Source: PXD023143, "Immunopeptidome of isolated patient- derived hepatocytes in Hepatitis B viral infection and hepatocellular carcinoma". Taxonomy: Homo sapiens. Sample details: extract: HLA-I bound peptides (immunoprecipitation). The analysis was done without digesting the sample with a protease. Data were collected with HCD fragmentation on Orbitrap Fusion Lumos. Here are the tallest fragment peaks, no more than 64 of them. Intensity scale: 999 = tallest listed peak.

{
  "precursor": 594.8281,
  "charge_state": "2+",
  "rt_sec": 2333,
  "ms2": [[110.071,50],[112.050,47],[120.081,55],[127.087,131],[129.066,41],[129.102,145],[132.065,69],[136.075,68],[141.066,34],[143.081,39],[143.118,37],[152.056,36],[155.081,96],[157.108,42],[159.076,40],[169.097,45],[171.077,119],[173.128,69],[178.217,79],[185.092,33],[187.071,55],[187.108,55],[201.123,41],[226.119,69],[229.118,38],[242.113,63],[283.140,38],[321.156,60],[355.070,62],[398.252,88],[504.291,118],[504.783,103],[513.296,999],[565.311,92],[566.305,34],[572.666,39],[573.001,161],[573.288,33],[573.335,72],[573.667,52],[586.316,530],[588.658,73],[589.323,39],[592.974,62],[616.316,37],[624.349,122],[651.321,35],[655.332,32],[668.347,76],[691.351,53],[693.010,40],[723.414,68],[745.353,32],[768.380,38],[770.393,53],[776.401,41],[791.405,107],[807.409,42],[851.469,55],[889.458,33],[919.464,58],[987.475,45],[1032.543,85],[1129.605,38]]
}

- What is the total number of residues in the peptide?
  9 amino acid residues.

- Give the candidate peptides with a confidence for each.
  {"RLQPEVQRY": "99%"}

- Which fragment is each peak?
  586.316 -> prec-NH3++, 624.349 -> b5, 504.291 -> b8++, 791.405 -> y6, 565.311 -> y4, 398.252 -> b3, 1032.543 -> y8, 136.075 -> immonium Y, 723.414 -> b6, 321.156 -> y2-NH3, 919.464 -> y7, 851.469 -> b7